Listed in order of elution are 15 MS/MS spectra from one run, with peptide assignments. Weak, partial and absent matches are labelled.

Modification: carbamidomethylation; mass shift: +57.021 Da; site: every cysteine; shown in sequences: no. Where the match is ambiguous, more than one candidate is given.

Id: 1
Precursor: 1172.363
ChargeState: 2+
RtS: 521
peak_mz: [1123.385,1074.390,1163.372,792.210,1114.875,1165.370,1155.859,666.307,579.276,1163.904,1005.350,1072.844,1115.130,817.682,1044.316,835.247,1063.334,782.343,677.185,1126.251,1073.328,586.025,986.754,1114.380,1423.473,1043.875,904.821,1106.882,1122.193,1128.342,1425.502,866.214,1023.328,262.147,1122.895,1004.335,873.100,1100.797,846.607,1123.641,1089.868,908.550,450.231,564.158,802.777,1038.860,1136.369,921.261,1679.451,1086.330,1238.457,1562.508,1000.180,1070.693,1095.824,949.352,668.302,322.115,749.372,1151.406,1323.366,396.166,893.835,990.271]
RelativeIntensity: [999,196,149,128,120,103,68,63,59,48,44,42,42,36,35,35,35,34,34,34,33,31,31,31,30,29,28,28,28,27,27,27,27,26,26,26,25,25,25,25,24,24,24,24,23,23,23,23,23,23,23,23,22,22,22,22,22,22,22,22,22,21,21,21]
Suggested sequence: AEGHS[Phospho]DDESDSEGS[Phospho]DSESTSR
Estimated confidence: high, 85%
Alternatives: n/a
Explained peaks: 1123.385 (parent-H3PO4++) | 1163.372 (parent-H2O++) | 792.210 (b7) | 666.307 (y6) | 579.276 (y5) | 1005.350 (y9) | 1063.334 (y19-H2O++) | 677.185 (b6) | 1423.473 (y13) | 1128.342 (y20-NH3++) | 1023.328 (y19-H3PO4++) | 262.147 (y2) | 450.231 (y4) | 921.261 (b8) | 1238.457 (y12-H3PO4) | 990.271 (b9-H2O)

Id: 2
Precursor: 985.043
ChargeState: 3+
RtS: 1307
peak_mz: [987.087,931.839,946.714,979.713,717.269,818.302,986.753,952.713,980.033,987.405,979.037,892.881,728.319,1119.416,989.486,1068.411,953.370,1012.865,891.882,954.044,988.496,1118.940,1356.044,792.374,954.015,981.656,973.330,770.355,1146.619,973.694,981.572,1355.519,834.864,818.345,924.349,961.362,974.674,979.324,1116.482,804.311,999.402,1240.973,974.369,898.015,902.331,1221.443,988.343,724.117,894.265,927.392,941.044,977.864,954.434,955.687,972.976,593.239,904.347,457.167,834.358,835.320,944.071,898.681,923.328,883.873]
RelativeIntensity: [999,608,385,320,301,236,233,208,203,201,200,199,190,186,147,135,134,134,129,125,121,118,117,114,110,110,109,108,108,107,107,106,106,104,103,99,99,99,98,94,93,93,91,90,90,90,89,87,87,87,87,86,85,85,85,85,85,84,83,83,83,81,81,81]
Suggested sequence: DQSEQETS[Phospho]DADQHVTSNASDSESSYR
Estimated confidence: low, 50%
Alternatives: DQSEQETSDADQHVTSNAS[Phospho]DSESSYR (very low, 20%); DQSEQETSDADQHVTS[Phospho]NASDSESSYR (very low, 5%)
Explained peaks, taking the likeliest candidate: 717.269 (b6) | 818.302 (b7) | 979.037 (parent-H2O+++) | 728.319 (y6) | 1068.411 (y19++) | 891.882 (y16++) | 1118.940 (y20++) | 1355.519 (y24++) | 834.864 (y15++ M+1) | 1221.443 (b22++) | 927.392 (y17++) | 593.239 (y11-NH3++) | 834.358 (y15++)

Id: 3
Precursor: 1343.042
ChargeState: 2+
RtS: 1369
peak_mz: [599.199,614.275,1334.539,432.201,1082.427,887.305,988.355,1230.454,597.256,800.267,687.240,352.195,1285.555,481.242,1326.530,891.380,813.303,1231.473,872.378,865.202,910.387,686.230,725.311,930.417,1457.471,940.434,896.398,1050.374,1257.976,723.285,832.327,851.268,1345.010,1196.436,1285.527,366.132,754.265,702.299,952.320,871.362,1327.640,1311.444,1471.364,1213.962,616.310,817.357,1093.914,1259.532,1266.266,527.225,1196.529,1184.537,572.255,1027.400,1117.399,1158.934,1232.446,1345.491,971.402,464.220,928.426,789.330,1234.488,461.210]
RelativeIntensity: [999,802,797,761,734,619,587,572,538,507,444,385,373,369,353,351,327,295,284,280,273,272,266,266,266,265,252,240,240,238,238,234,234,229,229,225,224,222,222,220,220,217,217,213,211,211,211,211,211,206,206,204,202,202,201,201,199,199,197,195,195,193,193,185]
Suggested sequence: QLQEDQENNLQDNQTSNSS[Phospho]PCR
Estimated confidence: high, 95%
Alternatives: n/a
Explained peaks: 599.199 (y4) | 614.275 (b5) | 1334.539 (parent-NH3++) | 432.201 (y3) | 1082.427 (b9-NH3) | 887.305 (y7) | 988.355 (y8) | 1230.454 (y10) | 597.256 (b5-NH3) | 800.267 (y6) | 352.195 (b3-H2O) | 481.242 (b4-H2O) | 686.230 (y5) | 725.311 (b6-NH3) | 702.299 (y6-H3PO4) | 871.362 (b7) | 1213.962 (y20-NH3++) | 1093.914 (y18++) | 1027.400 (y17-H2O++) | 1345.491 (y11) | 789.330 (y7-H3PO4)

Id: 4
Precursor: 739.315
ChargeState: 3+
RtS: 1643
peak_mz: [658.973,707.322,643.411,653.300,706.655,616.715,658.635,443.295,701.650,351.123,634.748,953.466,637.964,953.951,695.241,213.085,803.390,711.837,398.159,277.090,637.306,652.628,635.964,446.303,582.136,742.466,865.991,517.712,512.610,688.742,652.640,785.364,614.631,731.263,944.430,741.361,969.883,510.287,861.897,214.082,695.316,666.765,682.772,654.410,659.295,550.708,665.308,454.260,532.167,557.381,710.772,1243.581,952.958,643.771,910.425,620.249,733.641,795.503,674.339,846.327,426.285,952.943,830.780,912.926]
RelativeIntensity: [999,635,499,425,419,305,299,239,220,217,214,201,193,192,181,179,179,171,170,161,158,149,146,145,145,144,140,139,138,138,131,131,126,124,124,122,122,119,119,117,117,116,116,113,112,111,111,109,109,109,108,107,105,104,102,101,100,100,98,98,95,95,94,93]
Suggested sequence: SGS[Phospho]PSDNSGAEEM[Oxidation]EVSLAKPK
Estimated confidence: low, 60%
Alternatives: S[Phospho]GSPSDNSGAEEM[Oxidation]EVSLAKPK (very low, 30%)
Explained peaks, taking the likeliest candidate: 643.411 (y6) | 706.655 (parent-H3PO4+++) | 443.295 (y4) | 803.390 (y15++) | 944.430 (y18-NH3++) | 214.082 (b3-H3PO4) | 733.641 (parent-NH3+++) | 674.339 (y12++) | 952.943 (y18++)

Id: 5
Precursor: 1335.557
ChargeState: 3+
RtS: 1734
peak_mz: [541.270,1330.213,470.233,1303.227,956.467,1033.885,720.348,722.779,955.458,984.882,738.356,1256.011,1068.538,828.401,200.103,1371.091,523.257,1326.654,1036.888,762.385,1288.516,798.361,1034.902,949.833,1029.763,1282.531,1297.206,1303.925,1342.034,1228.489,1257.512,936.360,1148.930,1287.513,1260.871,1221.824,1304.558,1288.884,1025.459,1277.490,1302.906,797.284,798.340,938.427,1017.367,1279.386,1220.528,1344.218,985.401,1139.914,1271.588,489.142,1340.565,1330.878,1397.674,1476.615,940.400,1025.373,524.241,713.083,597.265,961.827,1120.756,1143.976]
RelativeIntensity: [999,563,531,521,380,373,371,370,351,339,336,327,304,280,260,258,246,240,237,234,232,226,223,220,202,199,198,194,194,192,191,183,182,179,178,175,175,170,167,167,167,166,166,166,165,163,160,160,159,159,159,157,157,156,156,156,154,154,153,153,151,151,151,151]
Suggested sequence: AAAGAQASQAQLGEAAGPASETPAGTES[Phospho]PHSSAS[Phospho]PCQEHK
Estimated confidence: low, 50%
Alternatives: AAAGAQASQAQLGEAAGPASETPAGT[Phospho]ESPHSSAS[Phospho]PCQEHK (very low, 10%); AAAGAQASQAQLGEAAGPASETPAGTES[Phospho]PHSS[Phospho]ASPCQEHK (very low, 10%); AAAGAQASQAQLGEAAGPASETPAGTES[Phospho]PHS[Phospho]SASPCQEHK (very low, 5%)
Explained peaks, taking the likeliest candidate: 541.270 (b7) | 470.233 (b6) | 956.467 (b11 M+1) | 1033.885 (y18++) | 722.779 (y12++) | 955.458 (b11) | 984.882 (y18-H3PO4++) | 738.356 (b9-H2O) | 1256.011 (y24-H3PO4++) | 1068.538 (b12) | 200.103 (AQ internal) | 523.257 (b7-H2O) | 798.361 (y6) | 949.833 (y16++) | 936.360 (y17-H3PO4++) | 1148.930 (y20++) | 1025.459 (y9-H3PO4) | 1302.906 (parent-H3PO4+++) | 797.284 (y13-H2O++) | 938.427 (b11-NH3) | 1139.914 (y20-H2O++) | 1476.615 (b32-NH3++) | 1025.373 (y18-NH3++) | 524.241 (b7-NH3)

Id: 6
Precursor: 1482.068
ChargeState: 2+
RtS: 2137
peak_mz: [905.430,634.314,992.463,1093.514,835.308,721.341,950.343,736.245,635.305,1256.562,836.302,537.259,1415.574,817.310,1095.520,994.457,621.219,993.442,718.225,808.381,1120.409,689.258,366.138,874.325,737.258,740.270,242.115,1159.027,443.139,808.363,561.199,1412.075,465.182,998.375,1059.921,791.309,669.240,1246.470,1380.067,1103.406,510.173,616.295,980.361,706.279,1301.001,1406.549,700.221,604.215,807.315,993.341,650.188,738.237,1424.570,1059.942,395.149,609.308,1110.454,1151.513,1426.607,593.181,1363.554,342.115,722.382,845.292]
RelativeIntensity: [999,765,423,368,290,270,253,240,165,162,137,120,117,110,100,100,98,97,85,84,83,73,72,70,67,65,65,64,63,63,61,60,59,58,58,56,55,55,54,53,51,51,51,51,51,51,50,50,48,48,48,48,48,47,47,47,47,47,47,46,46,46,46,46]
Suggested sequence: SGSMEEDVDTS[Phospho]PGGDYYTSPSSPTSSSR
Estimated confidence: moderate, 80%
Alternatives: SGSMEEDVDT[Phospho]SPGGDYYTSPSSPTSSSR (very low, 15%)
Explained peaks, taking the likeliest candidate: 905.430 (y9) | 634.314 (y6) | 992.463 (y10) | 1093.514 (y11) | 835.308 (b8) | 721.341 (y7) | 950.343 (b9) | 736.245 (b7) | 1256.562 (y12) | 537.259 (y5) | 817.310 (b8-H2O) | 621.219 (b6) | 718.225 (b7-H2O) | 808.381 (y8) | 1120.409 (b11-H3PO4) | 616.295 (y6-H2O) | 1301.001 (y24++) | 807.315 (a8)

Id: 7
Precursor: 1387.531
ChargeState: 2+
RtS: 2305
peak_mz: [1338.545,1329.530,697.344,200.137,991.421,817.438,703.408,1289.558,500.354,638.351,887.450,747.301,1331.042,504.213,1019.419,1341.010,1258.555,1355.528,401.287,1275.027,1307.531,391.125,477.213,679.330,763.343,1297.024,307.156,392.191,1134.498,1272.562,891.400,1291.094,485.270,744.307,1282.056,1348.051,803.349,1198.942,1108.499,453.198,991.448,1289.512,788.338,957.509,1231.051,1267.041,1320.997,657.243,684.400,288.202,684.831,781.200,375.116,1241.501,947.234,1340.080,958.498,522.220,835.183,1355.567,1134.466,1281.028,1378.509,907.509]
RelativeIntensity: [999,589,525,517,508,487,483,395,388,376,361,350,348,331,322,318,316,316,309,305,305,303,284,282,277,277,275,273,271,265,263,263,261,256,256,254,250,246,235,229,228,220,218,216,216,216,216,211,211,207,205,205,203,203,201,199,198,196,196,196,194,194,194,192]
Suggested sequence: M[Oxidation]ENLKEEEDDDS[Phospho]STAS[Phospho]DSDVLIR
Estimated confidence: very low, 30%
Alternatives: M[Oxidation]ENLKEEEDDDS[Phospho]STASDS[Phospho]DVLIR (very low, 15%); M[Oxidation]ENLKEEEDDDSST[Phospho]AS[Phospho]DSDVLIR (very low, 10%); M[Oxidation]ENLKEEEDDDSS[Phospho]TAS[Phospho]DSDVLIR (very low, 10%)
Explained peaks, taking the likeliest candidate: 1338.545 (parent-H3PO4++) | 817.438 (y7) | 500.354 (y4) | 504.213 (b4) | 1019.419 (b8) | 1355.528 (parent-CH4SO++) | 401.287 (y3) | 391.125 (b3) | 485.270 (ENLK internal) | 957.509 (y9-H3PO4) | 684.400 (y6-H2O) | 288.202 (y2) | 1134.466 (b9) | 1378.509 (parent-H2O++)

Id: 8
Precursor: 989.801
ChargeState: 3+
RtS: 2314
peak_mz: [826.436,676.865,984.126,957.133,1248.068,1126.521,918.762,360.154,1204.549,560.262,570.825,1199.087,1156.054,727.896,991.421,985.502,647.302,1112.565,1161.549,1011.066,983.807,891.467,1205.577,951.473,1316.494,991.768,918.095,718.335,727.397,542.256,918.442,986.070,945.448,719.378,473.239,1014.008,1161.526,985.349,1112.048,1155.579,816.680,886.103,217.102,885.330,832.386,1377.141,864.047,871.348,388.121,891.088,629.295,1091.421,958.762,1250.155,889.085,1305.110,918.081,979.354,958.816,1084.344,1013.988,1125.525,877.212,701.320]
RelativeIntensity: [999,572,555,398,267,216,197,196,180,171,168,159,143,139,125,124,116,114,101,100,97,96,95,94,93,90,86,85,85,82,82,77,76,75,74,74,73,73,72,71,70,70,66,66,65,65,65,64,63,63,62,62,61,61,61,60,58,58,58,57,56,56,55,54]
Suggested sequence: TNSGISSAS[Phospho]GGSTEPTTPDSERPAQALLR
Estimated confidence: low, 50%
Alternatives: TNSGISSASGGS[Phospho]TEPTTPDSERPAQALLR (very low, 25%); TNSGISSASGGST[Phospho]EPTTPDSERPAQALLR (very low, 10%)
Explained peaks, taking the likeliest candidate: 826.436 (y15++) | 676.865 (y12++) | 984.126 (parent-NH3+++) | 957.133 (parent-H3PO4+++) | 1248.068 (y24++) | 360.154 (b4) | 1204.549 (y23++) | 560.262 (b6) | 570.825 (y10++) | 1199.087 (y24-H3PO4++) | 727.896 (y13++ M+1) | 647.302 (b7) | 1316.494 (b14) | 918.095 (y27+++) | 718.335 (b8) | 727.397 (y13++) | 542.256 (b6-H2O) | 473.239 (b5) | 1112.048 (y22-H3PO4++) | 1155.579 (y23-H3PO4++) | 885.330 (b9) | 629.295 (b7-H2O) | 889.085 (y26+++) | 1125.525 (y21++)

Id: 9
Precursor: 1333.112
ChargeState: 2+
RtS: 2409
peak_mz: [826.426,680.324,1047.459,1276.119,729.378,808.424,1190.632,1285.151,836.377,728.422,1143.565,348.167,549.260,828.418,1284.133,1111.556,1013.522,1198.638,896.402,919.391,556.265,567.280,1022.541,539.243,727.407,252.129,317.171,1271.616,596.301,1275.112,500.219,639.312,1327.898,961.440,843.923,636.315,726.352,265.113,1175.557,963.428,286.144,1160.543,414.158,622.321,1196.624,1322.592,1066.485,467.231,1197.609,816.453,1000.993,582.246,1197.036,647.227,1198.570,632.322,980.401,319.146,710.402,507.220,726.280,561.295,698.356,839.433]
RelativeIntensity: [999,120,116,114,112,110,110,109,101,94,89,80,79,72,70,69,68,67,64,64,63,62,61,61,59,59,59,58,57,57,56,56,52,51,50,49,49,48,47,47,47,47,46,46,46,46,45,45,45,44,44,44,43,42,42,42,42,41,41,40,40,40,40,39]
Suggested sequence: T[Phospho]PTPSTPGDTQPNTPAPVPPAEDGIK
Estimated confidence: moderate, 75%
Alternatives: TPT[Phospho]PSTPGDTQPNTPAPVPPAEDGIK (very low, 10%)
Explained peaks, taking the likeliest candidate: 826.426 (y8) | 729.378 (y7) | 808.424 (y8-H2O) | 1190.632 (y12) | 836.377 (b9-H3PO4) | 1143.565 (y23++) | 1284.133 (parent-H3PO4++) | 567.280 (b6-H3PO4) | 1022.541 (y10) | 1000.993 (y20++) | 632.322 (y6) | 561.295 (y5)

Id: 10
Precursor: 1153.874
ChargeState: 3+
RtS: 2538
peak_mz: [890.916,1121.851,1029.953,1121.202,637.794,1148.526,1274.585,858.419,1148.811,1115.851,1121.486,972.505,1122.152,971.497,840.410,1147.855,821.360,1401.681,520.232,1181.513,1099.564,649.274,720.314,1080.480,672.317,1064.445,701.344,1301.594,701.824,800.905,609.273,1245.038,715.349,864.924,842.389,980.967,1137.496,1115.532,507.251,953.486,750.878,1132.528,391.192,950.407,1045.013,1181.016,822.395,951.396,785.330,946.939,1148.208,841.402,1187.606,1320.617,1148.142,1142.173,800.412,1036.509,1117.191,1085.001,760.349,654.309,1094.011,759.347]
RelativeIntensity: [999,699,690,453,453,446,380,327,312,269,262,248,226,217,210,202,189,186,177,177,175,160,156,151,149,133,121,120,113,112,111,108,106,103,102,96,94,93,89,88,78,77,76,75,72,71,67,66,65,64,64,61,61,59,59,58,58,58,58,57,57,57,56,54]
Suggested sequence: APVSSTESVIQSNTPT[Phospho]PPPSQPLNETAEEESR
Estimated confidence: very high, 99%
Alternatives: n/a
Explained peaks: 890.916 (y16++) | 1029.953 (y18++) | 1121.202 (parent-H3PO4+++) | 637.794 (y11++) | 1274.585 (y11) | 858.419 (b9) | 972.505 (b10 M+1) | 971.497 (b10) | 840.410 (b9-H2O) | 1147.855 (parent-H2O+++) | 821.360 (y7) | 1401.681 (b14) | 520.232 (y4) | 1181.513 (y21++ M+1) | 1099.564 (b11) | 649.274 (y5) | 720.314 (y6) | 1080.480 (y19++) | 672.317 (b7) | 1064.445 (y9) | 1301.594 (y23++) | 701.824 (y12++) | 1245.038 (y22++) | 842.389 (y15++) | 980.967 (y18-H3PO4++) | 1137.496 (y20++) | 507.251 (PPPSQ internal) | 953.486 (b10-H2O) | 391.192 (y3) | 950.407 (y8) | 1181.016 (y21++) | 654.309 (b7-H2O) | 759.347 (b8)

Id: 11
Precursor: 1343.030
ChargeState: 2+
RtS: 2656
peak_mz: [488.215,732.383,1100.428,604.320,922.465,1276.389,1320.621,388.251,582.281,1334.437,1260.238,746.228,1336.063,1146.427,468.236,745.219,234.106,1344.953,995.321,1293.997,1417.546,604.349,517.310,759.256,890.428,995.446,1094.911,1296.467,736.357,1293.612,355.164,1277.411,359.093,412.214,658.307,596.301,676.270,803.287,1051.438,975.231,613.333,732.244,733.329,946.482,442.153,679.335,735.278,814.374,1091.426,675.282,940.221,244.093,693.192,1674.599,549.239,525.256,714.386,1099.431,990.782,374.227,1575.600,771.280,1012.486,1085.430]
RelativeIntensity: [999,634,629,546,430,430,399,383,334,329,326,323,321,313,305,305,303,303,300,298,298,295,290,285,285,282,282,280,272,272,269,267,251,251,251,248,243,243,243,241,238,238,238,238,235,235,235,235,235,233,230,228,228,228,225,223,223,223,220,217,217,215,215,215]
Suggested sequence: no peptide assigned

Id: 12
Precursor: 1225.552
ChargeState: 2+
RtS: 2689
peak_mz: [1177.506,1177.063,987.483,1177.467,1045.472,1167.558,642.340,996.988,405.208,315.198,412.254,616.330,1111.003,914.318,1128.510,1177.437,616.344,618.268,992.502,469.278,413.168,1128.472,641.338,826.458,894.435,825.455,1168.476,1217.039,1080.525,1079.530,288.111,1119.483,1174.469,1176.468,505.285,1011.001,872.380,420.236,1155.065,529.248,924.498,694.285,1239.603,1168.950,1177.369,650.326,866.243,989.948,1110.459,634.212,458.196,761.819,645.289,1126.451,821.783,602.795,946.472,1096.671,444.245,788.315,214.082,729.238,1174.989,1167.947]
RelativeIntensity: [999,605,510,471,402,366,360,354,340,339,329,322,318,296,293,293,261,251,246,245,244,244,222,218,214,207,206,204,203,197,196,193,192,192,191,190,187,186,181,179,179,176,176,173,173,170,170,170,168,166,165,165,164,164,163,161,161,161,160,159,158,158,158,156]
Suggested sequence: GTAMPGEEVLESS[Phospho]QEALHVTER
Estimated confidence: low, 50%
Alternatives: GTAMPGEEVLES[Phospho]SQEALHVTER (low, 40%)
Explained peaks, taking the likeliest candidate: 1045.472 (y18++) | 405.208 (y3) | 1111.003 (y19++) | 641.338 (y5) | 826.458 (y7 M+1) | 825.455 (y7) | 1217.039 (parent-NH3++) | 872.380 (b9)

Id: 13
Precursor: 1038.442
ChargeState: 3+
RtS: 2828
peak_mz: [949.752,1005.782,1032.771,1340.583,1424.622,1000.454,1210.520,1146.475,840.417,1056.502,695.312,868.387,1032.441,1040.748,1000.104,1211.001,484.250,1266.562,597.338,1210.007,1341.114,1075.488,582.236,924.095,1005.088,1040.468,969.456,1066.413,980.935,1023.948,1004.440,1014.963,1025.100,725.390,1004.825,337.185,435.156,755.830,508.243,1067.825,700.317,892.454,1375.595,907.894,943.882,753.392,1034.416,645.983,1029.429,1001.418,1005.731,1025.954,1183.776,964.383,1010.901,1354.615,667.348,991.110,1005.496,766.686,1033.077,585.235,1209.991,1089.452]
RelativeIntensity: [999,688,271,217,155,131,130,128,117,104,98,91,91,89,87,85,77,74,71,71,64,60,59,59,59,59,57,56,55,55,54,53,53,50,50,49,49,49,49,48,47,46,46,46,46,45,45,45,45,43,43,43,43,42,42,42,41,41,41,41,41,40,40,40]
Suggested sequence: S[Phospho]VPAFLQDESDDRETDTASESSYQLSR
Estimated confidence: high, 90%
Alternatives: n/a
Explained peaks: 949.752 (y25+++) | 1005.782 (parent-H3PO4+++) | 1032.771 (parent-NH3+++) | 840.417 (y7) | 1056.502 (y9) | 695.312 (b6) | 1032.441 (parent-H2O+++) | 484.250 (b5-H3PO4) | 1266.562 (y22++) | 597.338 (b6-H3PO4) | 1210.007 (y21++) | 582.236 (b5) | 969.456 (y8) | 1023.948 (y18++) | 725.390 (b7-H3PO4) | 337.185 (b4-H3PO4) | 435.156 (b4) | 1375.595 (y24++) | 753.392 (y6) | 1029.429 (b18++)

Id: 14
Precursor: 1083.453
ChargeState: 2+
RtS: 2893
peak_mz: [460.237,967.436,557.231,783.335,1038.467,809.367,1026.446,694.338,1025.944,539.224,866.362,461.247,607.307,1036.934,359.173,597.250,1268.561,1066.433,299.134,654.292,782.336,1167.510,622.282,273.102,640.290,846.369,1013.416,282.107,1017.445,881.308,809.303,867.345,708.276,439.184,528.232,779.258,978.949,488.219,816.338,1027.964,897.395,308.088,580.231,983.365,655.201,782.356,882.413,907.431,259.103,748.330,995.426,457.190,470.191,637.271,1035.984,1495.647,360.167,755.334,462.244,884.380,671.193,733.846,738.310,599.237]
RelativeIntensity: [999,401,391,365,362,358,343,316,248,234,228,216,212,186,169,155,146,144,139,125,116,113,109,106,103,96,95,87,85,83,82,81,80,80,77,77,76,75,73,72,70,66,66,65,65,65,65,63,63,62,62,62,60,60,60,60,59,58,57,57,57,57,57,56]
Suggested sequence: QFTQS[Phospho]PETEASADSFPDTK
Estimated confidence: very high, 99%
Alternatives: n/a
Explained peaks: 460.237 (y4) | 967.436 (y9) | 1038.467 (y10) | 809.367 (y7) | 694.338 (y6) | 607.307 (y5) | 359.173 (b3-H2O) | 1268.561 (y12) | 782.336 (y15-H3PO4++) | 1167.510 (y11) | 846.369 (y16-H3PO4++) | 881.308 (b7-NH3) | 528.232 (PETEA internal) | 488.219 (b4-NH3) | 655.201 (b5-NH3) | 259.103 (b2-NH3) | 457.190 (PETE internal)

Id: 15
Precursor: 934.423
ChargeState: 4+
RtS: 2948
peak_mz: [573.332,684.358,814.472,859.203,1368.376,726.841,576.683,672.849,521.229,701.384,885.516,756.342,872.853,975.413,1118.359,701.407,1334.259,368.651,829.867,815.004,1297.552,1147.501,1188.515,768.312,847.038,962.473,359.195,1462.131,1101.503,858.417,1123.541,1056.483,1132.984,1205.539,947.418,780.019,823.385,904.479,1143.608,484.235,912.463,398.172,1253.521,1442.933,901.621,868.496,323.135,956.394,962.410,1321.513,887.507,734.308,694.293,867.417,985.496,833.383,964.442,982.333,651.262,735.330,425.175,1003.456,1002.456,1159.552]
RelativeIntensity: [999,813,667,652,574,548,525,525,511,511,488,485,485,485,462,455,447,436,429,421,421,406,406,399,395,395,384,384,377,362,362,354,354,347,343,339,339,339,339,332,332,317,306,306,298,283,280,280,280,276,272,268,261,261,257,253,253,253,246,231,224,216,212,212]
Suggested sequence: EKEPSY[Phospho]PMPVQETQAPESPGENSEQALQTLSPR
Estimated confidence: low, 40%
Alternatives: EKEPS[Phospho]YPMPVQETQAPESPGENSEQALQTLSPR (very low, 15%)
Explained peaks, taking the likeliest candidate: 573.332 (y5) | 684.358 (y6-NH3) | 814.472 (y7) | 701.384 (y6) | 885.516 (y8) | 359.195 (a3) | 484.235 (b4) | 1253.521 (b22++) | 868.496 (y8-NH3)

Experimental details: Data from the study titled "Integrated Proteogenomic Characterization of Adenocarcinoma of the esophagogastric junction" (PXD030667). The sample analysed here came from Homo sapiens. Protease for the digest: trypsin. Acquisition was done on autoflex.